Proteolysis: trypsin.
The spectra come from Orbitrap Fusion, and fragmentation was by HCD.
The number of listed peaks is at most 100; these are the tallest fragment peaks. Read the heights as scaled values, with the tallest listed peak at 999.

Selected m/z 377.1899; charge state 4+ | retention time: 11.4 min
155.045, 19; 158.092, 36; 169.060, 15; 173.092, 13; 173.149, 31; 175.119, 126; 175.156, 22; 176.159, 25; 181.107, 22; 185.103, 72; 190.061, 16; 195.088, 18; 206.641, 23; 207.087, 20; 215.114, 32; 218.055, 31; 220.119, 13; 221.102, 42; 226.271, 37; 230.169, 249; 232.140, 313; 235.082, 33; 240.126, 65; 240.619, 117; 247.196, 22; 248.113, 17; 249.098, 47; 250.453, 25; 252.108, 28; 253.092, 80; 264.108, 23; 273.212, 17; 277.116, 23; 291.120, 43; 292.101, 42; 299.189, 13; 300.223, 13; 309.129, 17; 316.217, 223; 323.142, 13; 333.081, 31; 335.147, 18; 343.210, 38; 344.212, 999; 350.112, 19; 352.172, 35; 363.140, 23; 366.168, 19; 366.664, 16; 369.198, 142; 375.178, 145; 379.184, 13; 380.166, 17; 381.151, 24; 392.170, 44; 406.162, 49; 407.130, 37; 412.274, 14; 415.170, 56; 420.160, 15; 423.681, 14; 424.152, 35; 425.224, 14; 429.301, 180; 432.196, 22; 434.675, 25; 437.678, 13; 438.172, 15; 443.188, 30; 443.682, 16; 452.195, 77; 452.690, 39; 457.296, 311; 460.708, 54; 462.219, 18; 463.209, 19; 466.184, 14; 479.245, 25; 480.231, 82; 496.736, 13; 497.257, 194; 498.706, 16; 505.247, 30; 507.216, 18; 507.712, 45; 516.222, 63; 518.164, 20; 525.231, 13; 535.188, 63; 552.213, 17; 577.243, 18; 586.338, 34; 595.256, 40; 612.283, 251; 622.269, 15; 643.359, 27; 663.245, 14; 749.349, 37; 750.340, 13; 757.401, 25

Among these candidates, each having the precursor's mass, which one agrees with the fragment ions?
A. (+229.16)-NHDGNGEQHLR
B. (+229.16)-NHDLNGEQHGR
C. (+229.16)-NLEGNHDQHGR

C, which is (+229.16)-NLEGNHDQHGR.

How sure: near certain
Ion assignments: 158.092 -> y(1)-NH3 | 175.119 -> y(1) | 185.103 -> y(3)++ | 195.088 -> internal-HG | 215.114 -> y(2)-NH3 | 230.169 -> intact tag | 232.140 -> y(2) | 240.619 -> y(4)-NH3++ | 250.453 -> y(6)+++ | 252.108 -> internal-NH | 253.092 -> internal-HD | 309.129 -> internal-GNH | 316.217 -> a(1) | 344.212 -> b(1) | 352.172 -> y(3)-NH3 | 366.168 -> y(6)-H2O++ | 366.664 -> y(6)-NH3++ | 369.198 -> y(3) | 375.178 -> y(6)++ | 381.151 -> internal-HDQ | 423.681 -> y(7)-NH3++ | 429.301 -> a(2) | 432.196 -> y(7)++ | 438.172 -> internal-EGNH | 452.195 -> y(8)-NH3++ | 457.296 -> b(2) | 460.708 -> y(8)++ | 479.245 -> y(4)-H2O | 480.231 -> y(4)-NH3 | 496.736 -> b(7)-NH3++ | 497.257 -> y(4) | 505.247 -> b(7)++ | 516.222 -> y(9)-H2O++ | 525.231 -> y(9)++ | 586.338 -> b(3) | 595.256 -> y(5)-NH3 | 612.283 -> y(5) | 643.359 -> b(4) | 749.349 -> y(6) | 757.401 -> b(5)